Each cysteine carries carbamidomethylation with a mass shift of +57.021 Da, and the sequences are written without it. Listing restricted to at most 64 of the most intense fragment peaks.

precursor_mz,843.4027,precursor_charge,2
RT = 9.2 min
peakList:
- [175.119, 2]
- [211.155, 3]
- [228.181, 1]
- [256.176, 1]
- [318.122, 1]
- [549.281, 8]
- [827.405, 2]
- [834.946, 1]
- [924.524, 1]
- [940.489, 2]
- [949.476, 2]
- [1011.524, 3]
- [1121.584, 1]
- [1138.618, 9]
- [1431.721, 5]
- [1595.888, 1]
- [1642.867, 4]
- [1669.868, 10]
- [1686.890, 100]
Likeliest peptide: FESSSHAISMSAYLR
Confidence in the match: 0.90
Calculated mass: 1684.7879 Da | Precursor error: +1.7 ppm | Intensity explained: 6% | Backbone bonds with an ion: 4 of 14 | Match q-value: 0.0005 | Residues whose order the peaks leave open: F1-H6, S9-L14
Fragment matches: {"y1": 175.119, "y7": 827.405, "y8": 940.489, "y9": 1011.524}

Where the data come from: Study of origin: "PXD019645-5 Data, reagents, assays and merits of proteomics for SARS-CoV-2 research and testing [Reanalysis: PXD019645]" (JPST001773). Deep-scale proteomes of cell line models used in SARS-CoV-2 research (Calu-3, Caco-2, ACE2-transfected A549, Vero E6) and proteome changes upon viral infection of Vero E6 cells, reanalysed here. Enzyme: trypsin. Instrument of acquisition: Orbitrap Fusion Lumos.